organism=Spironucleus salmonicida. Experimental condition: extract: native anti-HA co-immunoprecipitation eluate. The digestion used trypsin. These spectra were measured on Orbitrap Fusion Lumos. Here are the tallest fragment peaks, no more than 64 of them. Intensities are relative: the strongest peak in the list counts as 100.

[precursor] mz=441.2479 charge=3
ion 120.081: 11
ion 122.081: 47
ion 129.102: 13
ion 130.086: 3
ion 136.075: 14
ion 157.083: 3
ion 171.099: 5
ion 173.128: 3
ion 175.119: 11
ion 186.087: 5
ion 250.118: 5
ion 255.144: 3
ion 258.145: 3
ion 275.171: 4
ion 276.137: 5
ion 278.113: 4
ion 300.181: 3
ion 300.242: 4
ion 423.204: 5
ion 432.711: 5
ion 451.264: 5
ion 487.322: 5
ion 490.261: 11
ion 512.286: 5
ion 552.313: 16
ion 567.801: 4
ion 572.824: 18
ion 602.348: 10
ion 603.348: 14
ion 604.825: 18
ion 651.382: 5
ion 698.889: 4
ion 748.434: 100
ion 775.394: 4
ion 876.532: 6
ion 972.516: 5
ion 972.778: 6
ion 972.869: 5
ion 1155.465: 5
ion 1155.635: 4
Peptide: IGQM(+15.99)KPVTIYR (0.99)
Formula: C59H100N16O16S | Monoisotopic mass: 1320.7224 Da | Precursor error: -0.4 ppm | Explained intensity: 52% | Source protein: SNF2 family chromodomain helicase-DNA-binding protein (SS50377_12970, V6M1F1) | Position in protein: 1249-1259 | Precursor neutral mass: 1320.722 Da | Order not shown by the fragments: G2-Q3, I9-Y10
Interpreted peaks: 175.119 is y(1) | 451.264 is y(3) | 552.313 is y(4) | 651.382 is y(5) | 748.434 is y(6) | 876.532 is y(7) | 512.286 is y(8)++ | 604.825 is y(10)++ | 567.801 is y(9)-NH3++ | 572.824 is y(10)-CH4SO++ | 186.087 is GQ internal | 276.137 is M(+15.99)K internal | 136.075 is imm. Y